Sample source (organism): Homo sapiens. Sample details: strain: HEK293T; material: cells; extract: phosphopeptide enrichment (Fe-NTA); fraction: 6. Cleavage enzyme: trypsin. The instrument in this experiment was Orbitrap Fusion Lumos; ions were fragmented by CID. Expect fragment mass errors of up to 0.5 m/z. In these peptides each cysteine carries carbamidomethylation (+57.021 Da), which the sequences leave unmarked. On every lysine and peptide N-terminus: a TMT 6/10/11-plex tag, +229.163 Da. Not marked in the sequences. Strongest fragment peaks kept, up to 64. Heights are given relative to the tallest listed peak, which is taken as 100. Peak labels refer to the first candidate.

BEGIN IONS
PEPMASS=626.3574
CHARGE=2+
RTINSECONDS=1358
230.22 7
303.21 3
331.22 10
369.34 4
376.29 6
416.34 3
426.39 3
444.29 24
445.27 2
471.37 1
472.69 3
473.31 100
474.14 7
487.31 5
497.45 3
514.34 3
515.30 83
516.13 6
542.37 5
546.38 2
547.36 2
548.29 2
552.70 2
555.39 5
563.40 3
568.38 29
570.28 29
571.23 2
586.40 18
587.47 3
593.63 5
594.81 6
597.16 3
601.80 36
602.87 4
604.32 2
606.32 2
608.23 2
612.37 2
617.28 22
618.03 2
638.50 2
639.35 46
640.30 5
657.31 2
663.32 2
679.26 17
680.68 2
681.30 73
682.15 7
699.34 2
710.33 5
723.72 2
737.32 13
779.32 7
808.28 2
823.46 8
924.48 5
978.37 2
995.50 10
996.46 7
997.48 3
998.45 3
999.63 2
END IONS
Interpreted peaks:
303.21 → a1
331.22 → b1
369.34 → y4 2+
376.29 → y1
416.34 → a2
426.39 → b2-H2O
444.29 → b2
445.27 → b2 isotope
473.31 → y2
474.14 → y2 isotope
487.31 → a3
497.45 → b3-H2O
515.30 → b3
516.13 → b3 isotope
542.37 → y3-H3PO4
612.37 → b4
617.28 → prec-H2O 2+
639.35 → y4-H3PO4
640.30 → y3
681.30 → b5-H3PO4
682.15 → b5-H3PO4 isotope
710.33 → y5-H3PO4
737.32 → y4
779.32 → b5
823.46 → y6-H3PO4
Top candidate: TLAPS(+79.97)PK
Probability: 0.99
Molecular formula: C48[13C]8H97N10[15N]2O17P
Calculated mass: 1250.7041 Da
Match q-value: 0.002
From protein: Mitotic checkpoint serine/threonine-protein kinase BUB1 (BUB1, O43683)
Location: 589-595
Precursor neutral mass: 1250.700 Da
Residues whose order the peaks leave open: none